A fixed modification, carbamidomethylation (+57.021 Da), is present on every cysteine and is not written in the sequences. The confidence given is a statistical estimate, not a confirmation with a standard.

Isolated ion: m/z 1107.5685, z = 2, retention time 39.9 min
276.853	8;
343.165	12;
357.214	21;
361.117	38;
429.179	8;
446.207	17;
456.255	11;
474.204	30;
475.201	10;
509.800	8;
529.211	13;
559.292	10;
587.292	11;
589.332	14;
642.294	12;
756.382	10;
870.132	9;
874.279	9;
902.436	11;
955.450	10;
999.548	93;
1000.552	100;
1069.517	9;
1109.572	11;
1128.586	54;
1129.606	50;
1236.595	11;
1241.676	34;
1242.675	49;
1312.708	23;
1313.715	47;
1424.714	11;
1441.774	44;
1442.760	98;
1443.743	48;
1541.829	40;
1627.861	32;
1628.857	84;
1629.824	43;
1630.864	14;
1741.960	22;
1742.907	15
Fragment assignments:
internal GGDI: 343.165
internal ALAT: 357.214
b4: 361.117
a5: 446.207
b5: 474.204
a6: 559.292
b6: 587.292
y5: 589.332
b9: 902.436
b10-H2O: 955.450
y9: 999.548
y9 iso1: 1000.552
y10: 1128.586
y11: 1241.676
y11 iso1: 1242.675
y12: 1312.708
y13-NH3: 1424.714
y13: 1441.774
y15: 1627.861
Interpretation: MGGDILSVEALEPEALATELR, 0.90
Mods: none
Chemical formula: C95H160N24O34S
Matched intensity: 51%
Backbone bonds with an ion: 9 of 20
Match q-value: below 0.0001
Residues whose order the peaks leave open: M1-D4, S7-V8, P13-L16, A17-R21

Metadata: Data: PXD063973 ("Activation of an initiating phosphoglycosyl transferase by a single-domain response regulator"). The sample was sourced from Myxococcus xanthus DK 1622. Conditions of this sample: strain: DK1622 background; material: cells. Enzymatic digestion was performed using trypsin. Instrument and fragmentation method: Orbitrap Exploris 480, HCD.